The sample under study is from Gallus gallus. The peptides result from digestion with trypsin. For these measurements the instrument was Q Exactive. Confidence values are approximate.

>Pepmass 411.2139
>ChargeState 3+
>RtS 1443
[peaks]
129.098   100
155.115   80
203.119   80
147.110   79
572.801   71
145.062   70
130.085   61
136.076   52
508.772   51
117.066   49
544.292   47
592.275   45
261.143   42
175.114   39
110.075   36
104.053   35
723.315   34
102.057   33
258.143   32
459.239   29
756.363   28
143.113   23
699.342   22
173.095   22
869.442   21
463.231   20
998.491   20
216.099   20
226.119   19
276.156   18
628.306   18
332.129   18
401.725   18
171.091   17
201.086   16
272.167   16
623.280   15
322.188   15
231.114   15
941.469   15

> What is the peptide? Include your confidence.
SGAVDRQELEK (99%)

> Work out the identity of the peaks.
276.156 [y2] | 401.725 [y6^2+] | 459.239 [y7^2+] | 508.772 [y8^2+] | 544.292 [y9^2+] | 572.801 [y10^2+] | 145.062 [b2] | 216.099 [b3] | 130.085 [y1-17] | 258.143 [y2-18] | 117.066 [a2] | 102.057 [immonium E]

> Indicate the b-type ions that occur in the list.
b2 and b3.

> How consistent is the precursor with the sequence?
Since the calculated m/z is 411.2141, the error works out to -0.5 ppm.

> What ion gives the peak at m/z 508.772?
mz=508.772; ion=y8^2+; description=the last 8 residues (VDRQELEK), charge 2+